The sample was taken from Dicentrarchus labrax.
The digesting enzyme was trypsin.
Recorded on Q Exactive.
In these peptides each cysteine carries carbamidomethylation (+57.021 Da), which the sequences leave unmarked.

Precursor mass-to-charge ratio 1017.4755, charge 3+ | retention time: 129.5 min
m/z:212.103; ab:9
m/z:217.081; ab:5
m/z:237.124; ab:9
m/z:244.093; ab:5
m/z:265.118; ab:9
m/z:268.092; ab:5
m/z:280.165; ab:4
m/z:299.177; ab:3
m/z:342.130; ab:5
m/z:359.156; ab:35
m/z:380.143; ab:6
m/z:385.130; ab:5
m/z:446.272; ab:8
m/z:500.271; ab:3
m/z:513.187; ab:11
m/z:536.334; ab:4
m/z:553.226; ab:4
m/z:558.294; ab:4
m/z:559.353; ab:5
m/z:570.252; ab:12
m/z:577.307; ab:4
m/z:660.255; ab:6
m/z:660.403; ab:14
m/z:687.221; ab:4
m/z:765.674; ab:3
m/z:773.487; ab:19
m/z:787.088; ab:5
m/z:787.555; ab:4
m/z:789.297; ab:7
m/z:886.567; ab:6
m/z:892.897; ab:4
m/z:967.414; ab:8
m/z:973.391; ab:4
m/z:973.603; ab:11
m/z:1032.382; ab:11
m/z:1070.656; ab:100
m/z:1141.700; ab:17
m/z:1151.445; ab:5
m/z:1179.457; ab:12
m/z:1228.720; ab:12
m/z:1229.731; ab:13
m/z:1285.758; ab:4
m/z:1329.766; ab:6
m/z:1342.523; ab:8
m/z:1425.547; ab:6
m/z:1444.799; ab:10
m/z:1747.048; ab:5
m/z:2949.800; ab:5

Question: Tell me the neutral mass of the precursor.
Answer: By the relation M = (m/z − 1.00728) × 3, M is 3049.405 Da.

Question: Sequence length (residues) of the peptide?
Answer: Its length is 26 residues.

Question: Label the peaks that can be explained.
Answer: 446.27 (y4); 559.35 (y5 +L); 660.40 (y6 +T); 773.49 (y7 +L); 886.57 (y8 +I); 973.60 (y9 +S); 1070.66 (y10 +P); 1141.70 (y11 +A); 1228.72 (y12 +S); 1329.77 (y13 +T); 1444.80 (y14 +D); 385.13 (b3 +SCH); 513.19 (b4 +Q); 660.26 (b5 +F); 789.30 (b6 +E); 1032.38 (b8 +QD); 1179.46 (b9 +F); 1342.52 (b10 +Y); 1425.55 (b11-H2O); 217.08 (int(DT)); 237.12 (int(YT-CO)); 244.09 (int(QD)); 265.12 (int(YT)); 380.14 (int(TYD)); 1229.73 (y12 isotope)

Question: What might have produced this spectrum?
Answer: SCHQFEQDFYTYDTSAPSILTLTAVR (almost certain)

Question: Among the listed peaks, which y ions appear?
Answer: y4, y5, y6, y7, y8, y9, y10, y11, y12, y13 and y14.

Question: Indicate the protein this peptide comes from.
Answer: Nodal modulator 1 (nomo, A0A8C4IBJ2), residues 638 to 663.